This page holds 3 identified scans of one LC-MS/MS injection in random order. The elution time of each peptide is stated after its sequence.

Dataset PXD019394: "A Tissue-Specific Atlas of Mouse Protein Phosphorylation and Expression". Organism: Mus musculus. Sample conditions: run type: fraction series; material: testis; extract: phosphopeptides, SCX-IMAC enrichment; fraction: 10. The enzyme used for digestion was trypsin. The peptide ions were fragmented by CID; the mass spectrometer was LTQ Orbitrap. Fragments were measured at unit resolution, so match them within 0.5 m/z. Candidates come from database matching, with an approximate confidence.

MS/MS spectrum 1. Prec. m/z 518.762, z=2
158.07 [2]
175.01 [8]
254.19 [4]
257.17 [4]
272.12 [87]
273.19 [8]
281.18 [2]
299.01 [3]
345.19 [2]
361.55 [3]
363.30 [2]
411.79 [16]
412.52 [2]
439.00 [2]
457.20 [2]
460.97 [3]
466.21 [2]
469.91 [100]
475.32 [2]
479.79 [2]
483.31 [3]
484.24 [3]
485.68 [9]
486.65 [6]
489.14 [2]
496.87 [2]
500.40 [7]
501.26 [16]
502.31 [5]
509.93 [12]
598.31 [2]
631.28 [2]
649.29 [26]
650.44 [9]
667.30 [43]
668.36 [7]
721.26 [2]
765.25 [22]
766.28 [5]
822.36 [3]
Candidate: TLTGPKS[+79.9663]PR
Posterior probability: 0.98
Ions assigned: 469.91 -> precursor-H3PO4++ | 272.12 -> y2 | 667.30 -> b7-H3PO4 | 765.25 -> b7 | 411.79 -> y7++ | 509.93 -> precursor-H2O++ | 175.01 -> y1 | 668.36 -> b7-H3PO4 isotope | 766.28 -> b7 isotope | 822.36 -> y7 | 721.26 -> y6 | 598.31 -> b6 | 345.19 -> a4 | 439.00 -> y3
Eluted at 23.7 min

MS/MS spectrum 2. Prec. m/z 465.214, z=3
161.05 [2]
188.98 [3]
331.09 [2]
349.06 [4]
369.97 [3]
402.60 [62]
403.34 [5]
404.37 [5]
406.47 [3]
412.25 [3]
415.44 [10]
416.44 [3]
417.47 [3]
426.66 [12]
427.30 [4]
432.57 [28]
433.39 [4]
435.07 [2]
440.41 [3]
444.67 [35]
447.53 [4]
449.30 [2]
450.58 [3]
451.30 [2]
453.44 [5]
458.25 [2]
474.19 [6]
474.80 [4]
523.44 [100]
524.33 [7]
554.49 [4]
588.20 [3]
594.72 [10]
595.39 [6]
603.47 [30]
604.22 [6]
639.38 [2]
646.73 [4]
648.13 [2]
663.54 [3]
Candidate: TSC[+57.0215]PPLS[+79.9663]PGKGGR
Posterior probability: 0.99
Ions assigned: 523.44 -> y10++ | 402.60 -> y11+++ | 603.47 -> y11++ | 432.57 -> precursor-H3PO4+++ | 426.66 -> y8++ | 594.72 -> y11-NH3++ or y11-H2O++ | 646.73 -> y12++ | 349.06 -> b3 | 440.41 -> b9-H3PO4++ | 188.98 -> b2
Eluted at 26.8 min

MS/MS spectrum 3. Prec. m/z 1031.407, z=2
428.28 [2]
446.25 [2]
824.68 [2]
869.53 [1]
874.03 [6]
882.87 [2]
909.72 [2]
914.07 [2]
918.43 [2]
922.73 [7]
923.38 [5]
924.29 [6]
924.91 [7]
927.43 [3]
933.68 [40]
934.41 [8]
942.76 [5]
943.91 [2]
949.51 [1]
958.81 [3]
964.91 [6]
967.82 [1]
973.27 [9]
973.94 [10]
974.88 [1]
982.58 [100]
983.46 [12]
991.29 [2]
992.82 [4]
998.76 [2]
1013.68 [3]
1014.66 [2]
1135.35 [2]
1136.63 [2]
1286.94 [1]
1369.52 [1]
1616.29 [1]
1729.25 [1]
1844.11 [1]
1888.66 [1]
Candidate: KAVES[+79.9663]T[+79.9663]DEDHQTDLDAK
Posterior probability: 0.95
Ions assigned: 982.58 -> precursor-H3PO4++ | 927.43 -> y8 | 918.43 -> y16-H3PO4++ | 1135.35 -> b9 | 446.25 -> y4 | 1369.52 -> y12-H3PO4
Eluted at 27.1 min